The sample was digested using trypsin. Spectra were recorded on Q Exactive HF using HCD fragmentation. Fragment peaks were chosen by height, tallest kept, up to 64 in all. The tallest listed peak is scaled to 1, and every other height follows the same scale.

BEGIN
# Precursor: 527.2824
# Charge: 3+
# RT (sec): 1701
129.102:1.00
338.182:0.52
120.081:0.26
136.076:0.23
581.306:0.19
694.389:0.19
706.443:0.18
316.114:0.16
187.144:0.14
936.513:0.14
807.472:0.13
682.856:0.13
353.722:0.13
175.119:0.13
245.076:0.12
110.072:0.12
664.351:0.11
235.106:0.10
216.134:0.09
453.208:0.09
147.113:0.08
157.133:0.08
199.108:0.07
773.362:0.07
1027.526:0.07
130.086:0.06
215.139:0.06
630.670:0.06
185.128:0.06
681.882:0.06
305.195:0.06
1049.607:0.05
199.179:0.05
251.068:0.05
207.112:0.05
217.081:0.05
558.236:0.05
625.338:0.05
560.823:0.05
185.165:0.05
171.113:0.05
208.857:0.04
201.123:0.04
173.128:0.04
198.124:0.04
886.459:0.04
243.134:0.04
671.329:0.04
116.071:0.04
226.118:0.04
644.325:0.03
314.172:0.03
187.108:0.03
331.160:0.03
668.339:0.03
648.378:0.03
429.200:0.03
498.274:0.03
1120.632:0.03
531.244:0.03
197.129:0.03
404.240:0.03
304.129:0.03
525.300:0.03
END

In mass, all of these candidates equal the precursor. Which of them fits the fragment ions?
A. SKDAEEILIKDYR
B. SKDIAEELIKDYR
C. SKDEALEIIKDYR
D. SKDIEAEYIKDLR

C, SKDEALEIIKDYR. Matched b and y ions per candidate: 16 for A, 15 for B, 20 for C and 10 for D.

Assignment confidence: 0.99
Ions assigned: 338.182 y2 | 136.076 imm. Y | 581.306 y4 | 694.389 y5 | 316.114 int. DEA | 936.513 y7 | 807.472 y6 | 682.856 y11 2+ | 175.119 y1 | 216.134 b2 | 453.208 y3 | 199.108 b2-NH3 | 773.362 b7 | 1049.607 y8 | 625.338 y10 2+ | 560.823 y9 2+ | 198.124 b2-H2O | 886.459 b8 | 644.325 b6 | 314.172 int. EAL | 331.160 b3 | 429.200 int. DEAL | 498.274 y12 3+ | 1120.632 y9 | 531.244 b5 | 404.240 y6 2+ | 525.300 y8 2+